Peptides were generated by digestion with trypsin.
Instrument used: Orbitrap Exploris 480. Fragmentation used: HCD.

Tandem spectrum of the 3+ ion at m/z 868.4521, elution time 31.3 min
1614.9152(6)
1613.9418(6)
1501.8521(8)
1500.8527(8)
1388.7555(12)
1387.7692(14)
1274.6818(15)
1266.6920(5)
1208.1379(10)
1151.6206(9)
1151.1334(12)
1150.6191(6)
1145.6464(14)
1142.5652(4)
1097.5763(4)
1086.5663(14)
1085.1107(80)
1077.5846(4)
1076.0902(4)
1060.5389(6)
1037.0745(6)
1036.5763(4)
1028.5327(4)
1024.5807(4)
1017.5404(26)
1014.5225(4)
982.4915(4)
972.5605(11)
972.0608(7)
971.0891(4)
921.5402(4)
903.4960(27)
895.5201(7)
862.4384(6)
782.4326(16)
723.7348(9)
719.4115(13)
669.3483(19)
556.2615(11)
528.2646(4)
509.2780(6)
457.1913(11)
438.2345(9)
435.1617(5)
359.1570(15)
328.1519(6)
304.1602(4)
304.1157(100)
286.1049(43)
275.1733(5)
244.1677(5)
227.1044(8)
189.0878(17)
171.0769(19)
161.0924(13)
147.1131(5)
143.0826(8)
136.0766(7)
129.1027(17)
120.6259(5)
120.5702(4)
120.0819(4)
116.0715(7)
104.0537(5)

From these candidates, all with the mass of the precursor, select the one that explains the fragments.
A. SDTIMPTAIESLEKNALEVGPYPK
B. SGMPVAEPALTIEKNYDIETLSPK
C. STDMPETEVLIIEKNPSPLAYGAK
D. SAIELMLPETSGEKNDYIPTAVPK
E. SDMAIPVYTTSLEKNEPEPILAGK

C: STDMPETEVLIIEKNPSPLAYGAK. Count of matched b and y ions: 5 for A, 2 for B, 21 for C, 2 for D and 3 for E.

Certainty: 99%
Ion assignments: 104.0537 M immonium, 129.1027 y1-18, 136.0766 Y immonium, 147.1131 y1, 161.0924 a2, 171.0769 b2-18, 189.0878 b2, 227.1044 int PE, 275.1733 y3, 286.1049 b3-18, 304.1157 b3, 328.1519 int PET, 435.1617 b4, 438.2345 y4, 509.2780 y5, 556.2615 int PETEV, 669.3483 int PETEVL, 719.4115 y7, 862.4384 parent-18^3, 903.4960 y9, 921.5402 y17^2, 972.0608 y18^2, 972.5605 y18^2 M+1, 982.4915 b18-18^2, 1017.5404 y10, 1036.5763 y19^2, 1037.0745 y19^2 M+1, 1076.0902 y20-18^2, 1085.1107 y20^2, 1145.6464 y11, 1150.6191 y21^2, 1208.1379 y22^2, 1274.6818 y12, 1387.7692 y13, 1500.8527 y14, 1501.8521 y14 M+1, 1613.9418 y15